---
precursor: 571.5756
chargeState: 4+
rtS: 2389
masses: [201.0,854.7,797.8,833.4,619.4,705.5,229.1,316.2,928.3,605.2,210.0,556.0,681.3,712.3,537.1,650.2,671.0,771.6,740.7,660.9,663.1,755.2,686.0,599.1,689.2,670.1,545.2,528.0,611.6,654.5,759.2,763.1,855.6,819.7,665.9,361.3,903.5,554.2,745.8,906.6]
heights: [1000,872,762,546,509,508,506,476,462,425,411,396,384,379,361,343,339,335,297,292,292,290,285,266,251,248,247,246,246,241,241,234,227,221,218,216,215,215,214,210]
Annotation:
y(6) 689.2
y(8) 903.5
y(11) 2+ 663.1
y(12) 2+ 712.3
y(15) 2+ 854.7
y(16) 2+ 928.3
b(2) 201.0
b(3) 316.2
b(11) 2+ 605.2
b(14) 2+ 797.8
b(18) 3+ 670.1
Leading candidate: SLDLFANVVHIK(+43.01)TLDGIKTR, probability 0.65 or another sequence or form, probability 0.35
Precursor neutral mass: 2282.273 Da

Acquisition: The analysed material came from Caenorhabditis elegans. Sample conditions: strain: N2; genotype: wild type; material: whole worms; time: young adult; extract: amyloid enrichment (water-recovered, NaCl-precipitated insoluble fraction). Peptides were produced with trypsin as the protease. Acquisition: HCD on Orbitrap Fusion Lumos. Fragment masses are of low resolution, good to about 0.5 m/z.